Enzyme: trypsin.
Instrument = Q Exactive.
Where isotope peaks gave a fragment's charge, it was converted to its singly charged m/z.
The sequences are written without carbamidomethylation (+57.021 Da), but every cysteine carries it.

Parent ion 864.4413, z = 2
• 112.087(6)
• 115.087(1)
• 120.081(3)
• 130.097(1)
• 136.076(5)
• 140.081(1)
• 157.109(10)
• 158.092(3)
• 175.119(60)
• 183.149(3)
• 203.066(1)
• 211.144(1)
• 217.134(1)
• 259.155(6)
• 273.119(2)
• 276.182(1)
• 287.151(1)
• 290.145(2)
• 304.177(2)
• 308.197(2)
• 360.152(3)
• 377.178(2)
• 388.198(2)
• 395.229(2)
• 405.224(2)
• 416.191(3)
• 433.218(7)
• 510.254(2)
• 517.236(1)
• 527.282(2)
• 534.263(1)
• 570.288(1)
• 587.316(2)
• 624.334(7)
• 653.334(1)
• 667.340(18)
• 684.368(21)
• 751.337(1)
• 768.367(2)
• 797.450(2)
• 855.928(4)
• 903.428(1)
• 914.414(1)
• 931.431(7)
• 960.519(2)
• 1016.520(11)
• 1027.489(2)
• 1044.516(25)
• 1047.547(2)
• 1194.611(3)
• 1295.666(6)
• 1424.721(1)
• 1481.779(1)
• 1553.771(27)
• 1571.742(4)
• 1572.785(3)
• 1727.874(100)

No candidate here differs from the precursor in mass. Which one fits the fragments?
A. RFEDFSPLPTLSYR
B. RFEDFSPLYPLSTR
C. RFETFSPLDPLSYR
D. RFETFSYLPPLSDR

Chosen: D (RFETFSYLPPLSDR).

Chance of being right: 0.99
Assigned peaks: 175.12 y1; 290.15 y2; 377.18 y3; 587.32 y5; 684.37 y6; 797.45 y7; 960.52 y8; 1047.55 y9; 1194.61 y10; 1295.67 y11; 1424.72 y12; 304.18 b2; 433.22 b3; 534.26 b4; 768.37 b6; 931.43 b7; 1044.52 b8; 1553.77 b13; 157.11 y1-H2O; 158.09 y1-NH3; 273.12 y2-NH3; 360.15 y3-NH3; 570.29 y5-NH3; 667.34 y6-NH3; 287.15 b2-NH3; 416.19 b3-NH3; 517.24 b4-NH3; 751.34 b6-NH3; 914.41 b7-NH3; 1027.49 b8-NH3; 276.18 a2; 405.22 a3; 1016.52 a8; 855.93 parent-NH3²⁺; 1727.87 parent; 183.15 int. LP-CO; 203.07 int. SD; 211.14 int. LP; 308.20 int. LPP; 395.23 int. PPLS; 510.25 int. PPLSD; 112.09 imm. R-NH3; 120.08 imm. F; 136.08 imm. Y